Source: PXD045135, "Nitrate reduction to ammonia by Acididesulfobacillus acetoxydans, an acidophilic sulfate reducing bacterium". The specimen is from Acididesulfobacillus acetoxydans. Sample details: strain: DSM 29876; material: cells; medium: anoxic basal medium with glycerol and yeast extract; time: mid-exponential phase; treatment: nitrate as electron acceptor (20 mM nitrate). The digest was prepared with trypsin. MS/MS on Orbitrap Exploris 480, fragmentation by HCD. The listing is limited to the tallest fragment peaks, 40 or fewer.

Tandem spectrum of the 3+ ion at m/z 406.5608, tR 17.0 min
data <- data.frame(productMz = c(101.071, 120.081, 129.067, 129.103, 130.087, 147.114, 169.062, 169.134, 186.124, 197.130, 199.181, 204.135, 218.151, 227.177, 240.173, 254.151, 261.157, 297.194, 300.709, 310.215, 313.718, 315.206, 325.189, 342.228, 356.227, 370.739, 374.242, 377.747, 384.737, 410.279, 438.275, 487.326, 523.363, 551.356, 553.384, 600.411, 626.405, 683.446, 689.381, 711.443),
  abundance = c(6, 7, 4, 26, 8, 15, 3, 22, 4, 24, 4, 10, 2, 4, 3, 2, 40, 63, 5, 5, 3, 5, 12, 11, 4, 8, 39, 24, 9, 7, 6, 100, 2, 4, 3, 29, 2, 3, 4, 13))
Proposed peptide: GVTGTIYHTLR (confidence 0.60); alternatively GDKGLSQAELAK with an M+1 precursor (confidence 0.05)
Neutral mass: 1216.661 Da
Explained peaks, assuming the first: {"y5": 689.381, "y3-H2O 2+": 186.124, "a2": 129.103}